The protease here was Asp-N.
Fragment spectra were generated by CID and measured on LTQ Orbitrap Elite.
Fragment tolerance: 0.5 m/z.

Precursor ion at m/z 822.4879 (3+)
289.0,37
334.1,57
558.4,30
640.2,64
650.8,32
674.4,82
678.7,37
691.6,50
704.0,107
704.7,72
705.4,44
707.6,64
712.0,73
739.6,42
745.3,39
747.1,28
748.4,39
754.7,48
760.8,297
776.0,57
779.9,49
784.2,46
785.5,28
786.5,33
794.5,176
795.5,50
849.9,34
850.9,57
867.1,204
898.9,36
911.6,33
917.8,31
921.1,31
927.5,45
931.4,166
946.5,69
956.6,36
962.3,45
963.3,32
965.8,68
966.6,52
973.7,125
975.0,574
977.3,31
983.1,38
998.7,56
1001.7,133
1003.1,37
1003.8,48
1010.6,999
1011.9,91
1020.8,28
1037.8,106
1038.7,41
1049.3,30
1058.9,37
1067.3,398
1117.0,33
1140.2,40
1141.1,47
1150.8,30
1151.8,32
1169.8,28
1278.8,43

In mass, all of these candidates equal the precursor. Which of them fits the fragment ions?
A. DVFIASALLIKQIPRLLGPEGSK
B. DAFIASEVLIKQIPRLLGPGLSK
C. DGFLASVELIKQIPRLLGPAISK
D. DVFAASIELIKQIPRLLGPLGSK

Option B.

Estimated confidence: 99%
Identified fragments: 334.1 b3, 558.4 y6, 704.0 y13^2, 760.8 y14^2 or y21^3, 931.4 y17^2, 946.5 b9, 975.0 y18^2, 983.1 b18^2, 1010.6 y19^2, 1037.8 y10, 1038.7 y10 13C, 1140.2 y21^2, 1150.8 y11, 1278.8 y12